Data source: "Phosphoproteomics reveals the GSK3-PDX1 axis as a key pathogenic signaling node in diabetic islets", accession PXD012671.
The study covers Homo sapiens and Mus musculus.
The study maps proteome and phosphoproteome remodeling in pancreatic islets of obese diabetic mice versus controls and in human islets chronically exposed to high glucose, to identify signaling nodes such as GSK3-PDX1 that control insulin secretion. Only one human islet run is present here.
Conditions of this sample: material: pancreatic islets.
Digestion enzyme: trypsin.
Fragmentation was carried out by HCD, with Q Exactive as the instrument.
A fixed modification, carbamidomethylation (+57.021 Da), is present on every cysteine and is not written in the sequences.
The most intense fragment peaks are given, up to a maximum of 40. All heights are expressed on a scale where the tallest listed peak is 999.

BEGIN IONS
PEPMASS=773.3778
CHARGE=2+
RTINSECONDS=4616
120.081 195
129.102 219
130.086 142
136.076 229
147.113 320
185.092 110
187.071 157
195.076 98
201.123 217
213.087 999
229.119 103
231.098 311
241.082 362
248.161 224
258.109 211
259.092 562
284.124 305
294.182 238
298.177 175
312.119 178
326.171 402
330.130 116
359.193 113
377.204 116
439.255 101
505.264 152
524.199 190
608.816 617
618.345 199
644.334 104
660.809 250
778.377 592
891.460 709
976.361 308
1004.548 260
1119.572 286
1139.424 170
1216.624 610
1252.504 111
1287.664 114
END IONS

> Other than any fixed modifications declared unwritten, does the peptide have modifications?
No reportable modification.

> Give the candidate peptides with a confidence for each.
EEAPDILCLQETK
How sure: confident

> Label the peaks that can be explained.
147.113 = y1 | 248.161 = y2 | 377.204 = y3 | 505.264 = y4 | 618.345 = y5 | 778.377 = y6 | 891.460 = y7 | 1004.548 = y8 | 1119.572 = y9 | 1216.624 = y10 | 608.816 = y10^2+ | 1287.664 = y11 | 644.334 = y11^2+ | 259.092 = b2 | 330.130 = b3 | 129.102 = y1-18 | 130.086 = y1-17 | 359.193 = y3-18 | 241.082 = b2-18 | 312.119 = b3-18 | 524.199 = b5-18 | 231.098 = a2 | 185.092 = internal PD-28 | 201.123 = internal DI-28 | 213.087 = internal PD | 229.119 = internal DI | 258.109 = internal QE | 284.124 = internal APD | 326.171 = internal PDI | 439.255 = internal PDIL

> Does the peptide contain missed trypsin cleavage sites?
No.

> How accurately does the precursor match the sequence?
Calculated m/z: 773.3769; error: +1.2 ppm.

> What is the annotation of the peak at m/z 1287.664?
mz=1287.664; ion=y11; description=the last 11 residues (APDILCLQETK), charge 1+

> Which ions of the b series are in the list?
b2 and b3.